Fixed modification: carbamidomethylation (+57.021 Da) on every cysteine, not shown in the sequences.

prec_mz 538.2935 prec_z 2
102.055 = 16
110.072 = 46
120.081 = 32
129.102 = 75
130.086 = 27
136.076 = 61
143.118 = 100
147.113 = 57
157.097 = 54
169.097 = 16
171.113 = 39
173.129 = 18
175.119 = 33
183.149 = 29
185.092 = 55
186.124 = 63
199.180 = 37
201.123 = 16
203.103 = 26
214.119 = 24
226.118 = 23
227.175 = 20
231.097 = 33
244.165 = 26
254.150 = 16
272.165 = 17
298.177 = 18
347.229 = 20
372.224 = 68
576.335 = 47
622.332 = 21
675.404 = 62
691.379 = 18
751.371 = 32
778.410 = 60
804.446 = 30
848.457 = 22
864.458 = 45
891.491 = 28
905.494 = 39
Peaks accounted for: imm(F) 120.081, y1-H2O 129.102, y1-NH3 130.086, y1 147.113, a2 157.097, b2 185.092, b3 298.177, y3 372.224, y6 691.379, y7 778.410, y8 891.491
Top hit: SPLSTFAPQK, 99%
Modifications: none | Calculated mass: 1074.5710 Da | Share of listed intensity explained: 34% | Backbone bonds with an ion: 5 of 9 | Taxon: Homo sapiens
Probably mixed in: GLTEVTQSLK (2+), giving b2 171.113, y3 347.229, y5 576.335, y6 675.404, y7 804.446, y8 905.494

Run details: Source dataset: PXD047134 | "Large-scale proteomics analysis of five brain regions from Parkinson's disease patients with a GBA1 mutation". Sample: Homo sapiens. Experimental condition: material: brain tissue; clinical group: idiopathic Parkinson's disease. Proteins were subjected to digestion with trypsin. The fragmentation method was HCD, and the measurements were made on Q Exactive HF.